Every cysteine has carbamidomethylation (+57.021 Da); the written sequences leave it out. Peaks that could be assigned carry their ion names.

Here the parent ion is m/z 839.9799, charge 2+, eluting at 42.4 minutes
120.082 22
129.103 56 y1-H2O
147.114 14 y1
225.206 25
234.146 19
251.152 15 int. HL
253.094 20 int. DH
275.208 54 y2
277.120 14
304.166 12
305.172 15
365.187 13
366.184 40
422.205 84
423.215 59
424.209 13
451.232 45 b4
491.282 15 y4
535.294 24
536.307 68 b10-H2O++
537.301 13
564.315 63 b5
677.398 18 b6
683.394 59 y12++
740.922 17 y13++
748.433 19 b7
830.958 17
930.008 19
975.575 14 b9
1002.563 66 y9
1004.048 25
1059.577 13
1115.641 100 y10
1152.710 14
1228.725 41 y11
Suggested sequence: VVDHLLANINVTDKK
ID confidence: 99%
Mods: none | Formula: C74H127N21O23 | Calculated mass: 1677.9414 Da | Precursor mass error: +2.3 ppm | Backbone bonds with an ion: 10 of 14 | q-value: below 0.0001 | From protein: Trigger factor (tig, Q57DK9)

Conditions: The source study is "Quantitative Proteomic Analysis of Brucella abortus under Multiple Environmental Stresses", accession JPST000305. Organism(s): Brucella abortus. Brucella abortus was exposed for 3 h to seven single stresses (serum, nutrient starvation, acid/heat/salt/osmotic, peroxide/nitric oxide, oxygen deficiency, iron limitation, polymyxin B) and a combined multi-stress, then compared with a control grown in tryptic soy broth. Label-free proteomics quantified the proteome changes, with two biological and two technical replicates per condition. Conditions of this sample: strain: 104-M; material: cells. Digestion: trypsin. Note that the instrument was Q Exactive.